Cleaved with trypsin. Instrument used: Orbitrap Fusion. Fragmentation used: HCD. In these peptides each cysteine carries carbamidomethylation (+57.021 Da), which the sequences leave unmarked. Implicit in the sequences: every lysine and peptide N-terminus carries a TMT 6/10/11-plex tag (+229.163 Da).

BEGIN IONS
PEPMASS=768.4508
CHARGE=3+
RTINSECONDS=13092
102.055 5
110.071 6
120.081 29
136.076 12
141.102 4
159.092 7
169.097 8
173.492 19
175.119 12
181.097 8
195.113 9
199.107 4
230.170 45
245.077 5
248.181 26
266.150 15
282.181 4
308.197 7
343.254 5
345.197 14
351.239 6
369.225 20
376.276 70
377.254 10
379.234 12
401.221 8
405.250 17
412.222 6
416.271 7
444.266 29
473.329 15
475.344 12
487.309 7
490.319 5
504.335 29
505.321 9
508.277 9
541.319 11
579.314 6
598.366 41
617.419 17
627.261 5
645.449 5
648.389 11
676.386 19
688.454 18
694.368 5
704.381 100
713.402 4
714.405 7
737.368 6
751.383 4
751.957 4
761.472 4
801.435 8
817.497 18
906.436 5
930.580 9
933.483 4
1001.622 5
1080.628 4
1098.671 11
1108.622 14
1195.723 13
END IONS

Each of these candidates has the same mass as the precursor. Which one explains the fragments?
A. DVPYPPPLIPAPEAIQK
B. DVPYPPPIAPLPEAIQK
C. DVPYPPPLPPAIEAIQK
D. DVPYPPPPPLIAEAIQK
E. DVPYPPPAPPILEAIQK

C.

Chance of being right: 99%
Assignments: y1 at 376.276; y2 at 504.335; y3 at 617.419; y4 at 688.454; y5 at 817.497; y6 at 930.580; y7 at 1001.622; y8 at 1098.671; y9 at 1195.723; y9++ at 598.366; y12++ at 751.957; b1 at 345.197; b2 at 444.266; b3 at 541.319; b4 at 704.381; b5 at 801.435; b8 at 1108.622; y2-NH3 at 487.309; a2 at 416.271; a4 at 676.386; a8 at 1080.628; internal-PA-CO at 141.102; internal-PA at 169.097; internal-PP at 195.113; internal-PPA at 266.150; internal-PAI at 282.181; internal-PPL at 308.197; internal-LPPA at 379.234; internal-PPPL at 405.250; internal-PPAIE at 508.277; internal-PPAIEA at 579.314; imm(E) at 102.055; imm(Y) at 136.076; tag ion at 230.170